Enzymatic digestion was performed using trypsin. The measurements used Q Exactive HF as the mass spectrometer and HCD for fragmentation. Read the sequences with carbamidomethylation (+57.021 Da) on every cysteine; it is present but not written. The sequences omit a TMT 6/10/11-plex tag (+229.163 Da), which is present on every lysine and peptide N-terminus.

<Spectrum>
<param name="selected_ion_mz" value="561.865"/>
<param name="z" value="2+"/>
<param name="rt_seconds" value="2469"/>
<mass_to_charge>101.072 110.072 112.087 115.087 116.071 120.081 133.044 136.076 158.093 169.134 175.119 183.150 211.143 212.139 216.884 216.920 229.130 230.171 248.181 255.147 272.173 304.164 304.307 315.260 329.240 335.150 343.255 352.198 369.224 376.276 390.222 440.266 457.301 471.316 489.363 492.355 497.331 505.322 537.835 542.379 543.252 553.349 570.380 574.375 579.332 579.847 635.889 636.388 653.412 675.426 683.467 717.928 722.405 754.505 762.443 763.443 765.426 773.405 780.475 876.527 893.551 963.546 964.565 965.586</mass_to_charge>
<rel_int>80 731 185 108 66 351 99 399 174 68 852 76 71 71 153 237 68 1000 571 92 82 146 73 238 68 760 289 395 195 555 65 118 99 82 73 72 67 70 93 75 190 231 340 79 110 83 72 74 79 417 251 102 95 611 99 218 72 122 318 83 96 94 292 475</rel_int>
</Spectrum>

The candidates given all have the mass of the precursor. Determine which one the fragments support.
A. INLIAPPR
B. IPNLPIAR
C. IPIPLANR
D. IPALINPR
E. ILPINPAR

Answer: A
Matching b and y ions: 11 for A, 3 for B, 3 for C, 4 for D and 4 for E.

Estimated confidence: 99%
Ion assignments: {"imm(R-NH3)": 112.087, "y1-NH3": 158.093, "y1": 175.119, "intact tag": 230.171, "y2-NH3": 255.147, "y2": 272.173, "a1": 315.260, "b1": 343.255, "y3-NH3": 352.198, "y3": 369.224, "y4": 440.266, "b2": 457.301, "y5": 553.349, "b3": 570.380, "b4": 683.467, "b5": 754.505, "y7-NH3": 763.443, "y7": 780.475}